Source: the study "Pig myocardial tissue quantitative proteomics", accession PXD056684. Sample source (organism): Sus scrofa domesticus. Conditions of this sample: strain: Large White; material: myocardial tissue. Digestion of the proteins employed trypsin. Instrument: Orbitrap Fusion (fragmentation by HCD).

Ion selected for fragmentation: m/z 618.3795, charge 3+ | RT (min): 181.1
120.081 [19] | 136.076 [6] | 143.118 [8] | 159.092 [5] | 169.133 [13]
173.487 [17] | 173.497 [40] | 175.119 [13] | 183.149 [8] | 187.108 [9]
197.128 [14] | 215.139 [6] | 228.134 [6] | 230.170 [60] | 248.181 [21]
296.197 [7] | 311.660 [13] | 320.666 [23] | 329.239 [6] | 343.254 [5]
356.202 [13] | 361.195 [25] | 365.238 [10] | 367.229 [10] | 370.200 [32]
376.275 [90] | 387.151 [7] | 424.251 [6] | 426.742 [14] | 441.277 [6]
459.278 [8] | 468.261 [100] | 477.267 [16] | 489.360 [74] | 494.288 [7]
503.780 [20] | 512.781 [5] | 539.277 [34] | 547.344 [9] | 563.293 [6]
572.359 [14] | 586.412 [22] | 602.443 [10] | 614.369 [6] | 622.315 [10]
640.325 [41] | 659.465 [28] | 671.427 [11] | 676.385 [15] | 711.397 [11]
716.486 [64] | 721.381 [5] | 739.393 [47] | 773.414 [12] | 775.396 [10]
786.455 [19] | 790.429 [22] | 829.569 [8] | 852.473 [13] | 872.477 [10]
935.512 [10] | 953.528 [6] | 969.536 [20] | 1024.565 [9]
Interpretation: [TMT6plex]-HGN[Deamidated]TVLTALGGILK[TMT6plex]
Conf.: 0.99
Formula: C78[13C]8H147N19[15N]2O23 | Monoisotopic mass: 1852.1188 Da | Precursor mass error: -1.1 ppm | Intensity explained: 67% | Bond coverage: 13 of 13 | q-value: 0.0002
Peak annotations: internal LT-H2O = 197.128, internal LT = 215.139, internal LGG = 228.134, intact tag = 230.170, b4-H2O(2+) = 311.660, b4(2+) = 320.666, b5-H2O(2+) = 361.195, b1 = 367.229, b5(2+) = 370.200, y1 = 376.275, b2 = 424.251, b6(2+) = 426.742, b7-H2O(2+) = 468.261, b7(2+) = 477.267, y2 = 489.360, b8-H2O(2+) = 503.780, b8(2+) = 512.781, b3 = 539.277, y3 = 602.443, b4-H2O = 622.315, b4 = 640.325, y4 = 659.465, a5 = 711.397, y5 = 716.486, b5-H2O = 721.381, b5 = 739.393, y6 = 829.569, b6 = 852.473, b7-H2O = 935.512, b7 = 953.528, b8 = 1024.565